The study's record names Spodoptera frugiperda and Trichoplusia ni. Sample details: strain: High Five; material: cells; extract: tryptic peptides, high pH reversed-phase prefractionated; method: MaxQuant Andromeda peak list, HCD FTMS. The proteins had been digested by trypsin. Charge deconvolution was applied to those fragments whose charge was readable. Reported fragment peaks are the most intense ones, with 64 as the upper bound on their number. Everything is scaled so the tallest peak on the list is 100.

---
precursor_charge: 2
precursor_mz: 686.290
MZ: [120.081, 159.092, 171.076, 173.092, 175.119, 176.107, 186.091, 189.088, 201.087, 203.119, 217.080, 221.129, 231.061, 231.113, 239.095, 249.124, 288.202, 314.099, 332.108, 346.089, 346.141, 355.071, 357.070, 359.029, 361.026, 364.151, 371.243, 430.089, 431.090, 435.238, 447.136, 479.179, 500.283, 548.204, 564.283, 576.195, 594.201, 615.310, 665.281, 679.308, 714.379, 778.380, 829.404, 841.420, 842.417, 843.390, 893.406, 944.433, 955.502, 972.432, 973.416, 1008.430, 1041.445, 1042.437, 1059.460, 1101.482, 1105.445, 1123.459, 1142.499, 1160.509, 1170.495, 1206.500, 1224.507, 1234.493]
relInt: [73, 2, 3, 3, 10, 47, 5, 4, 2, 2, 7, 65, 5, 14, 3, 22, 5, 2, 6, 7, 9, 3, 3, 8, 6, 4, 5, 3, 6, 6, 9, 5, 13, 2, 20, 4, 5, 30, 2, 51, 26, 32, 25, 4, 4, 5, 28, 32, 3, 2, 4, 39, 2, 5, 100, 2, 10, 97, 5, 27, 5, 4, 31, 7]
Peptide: FTDDDVDEM[Oxidation]LR
Certainty: 99%
Mods: oxidation on M9
Calculated mass: 1370.5660 Da
From protein: Myosin regulatory light chain sqh (LOC118274584, A0A2H1W6X1)
Location: 136-146
Organism: Spodoptera frugiperda
Order taken from the database: none
Labelled peaks: 120.081 (imm. F), 175.119 (y1), 189.088 (int. TD-CO), 217.080 (int. TD), 221.129 (a2), 231.061 (int. DD), 231.113 (b2-H2O), 249.124 (b2), 288.202 (y2), 314.099 (int. TDD-H2O), 332.108 (int. TDD), 346.089 (int. DDD), 346.141 (b3-H2O), 364.151 (b3), 371.243 (y3-CH4SO), 435.238 (y3), 447.136 (int. TDDD), 479.179 (b4), 500.283 (y4-CH4SO), 564.283 (y4), 576.195 (b5-H2O), 594.201 (b5), 615.310 (y5-CH4SO), 679.308 (y5), 714.379 (y6-CH4SO), 778.380 (y6), 829.404 (y7-CH4SO), 893.406 (y7), 944.433 (y8-CH4SO), 1008.430 (y8), 1059.460 (y9-CH4SO), 1105.445 (y9-H2O), 1123.459 (y9), 1160.509 (y10-CH4SO), 1206.500 (y10-H2O), 1224.507 (y10)